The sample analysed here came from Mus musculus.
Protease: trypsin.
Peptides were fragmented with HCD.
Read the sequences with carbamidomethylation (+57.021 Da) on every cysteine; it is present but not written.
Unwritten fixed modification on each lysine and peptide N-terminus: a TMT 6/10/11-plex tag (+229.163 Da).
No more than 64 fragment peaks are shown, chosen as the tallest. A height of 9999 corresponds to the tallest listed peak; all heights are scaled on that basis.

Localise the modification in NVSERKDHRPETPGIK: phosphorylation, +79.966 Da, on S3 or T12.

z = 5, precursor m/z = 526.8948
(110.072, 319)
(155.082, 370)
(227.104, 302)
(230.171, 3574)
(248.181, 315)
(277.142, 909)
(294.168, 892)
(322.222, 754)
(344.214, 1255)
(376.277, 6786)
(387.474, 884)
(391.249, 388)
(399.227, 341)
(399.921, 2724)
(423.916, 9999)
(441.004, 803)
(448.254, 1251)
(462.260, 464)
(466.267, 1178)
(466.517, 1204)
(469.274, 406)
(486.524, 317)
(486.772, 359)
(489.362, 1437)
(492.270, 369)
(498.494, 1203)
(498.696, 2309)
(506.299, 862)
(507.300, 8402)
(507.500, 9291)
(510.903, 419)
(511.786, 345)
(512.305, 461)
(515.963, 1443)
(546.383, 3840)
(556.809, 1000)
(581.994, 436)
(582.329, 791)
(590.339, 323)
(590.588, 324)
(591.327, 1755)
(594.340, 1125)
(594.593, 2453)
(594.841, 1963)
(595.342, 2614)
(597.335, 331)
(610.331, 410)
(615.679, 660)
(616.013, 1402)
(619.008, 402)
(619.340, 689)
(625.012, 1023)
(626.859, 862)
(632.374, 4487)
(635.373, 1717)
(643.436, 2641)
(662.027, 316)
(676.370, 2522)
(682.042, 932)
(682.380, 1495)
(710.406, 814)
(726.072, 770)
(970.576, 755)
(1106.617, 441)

The modification is placed on S3, which gives NVS[Phospho]ERKDHRPETPGIK. S3 accounts for y9++ at 632.374 and y7 at 970.576, which T12 cannot do.

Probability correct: 0.99
Matched peaks: 110.072 = immonium H, 230.171 = whole tag, 322.222 = y4++, 344.214 = b1, 376.277 = y1, 399.227 = b5-H3PO4++, 489.362 = y2, 507.300 = prec-H3PO4^5, 507.500 = prec-H3PO4^5 13C, 512.305 = b3-H3PO4, 546.383 = y3, 632.374 = y9++, 635.373 = b7-H3PO4++, 643.436 = y4, 970.576 = y7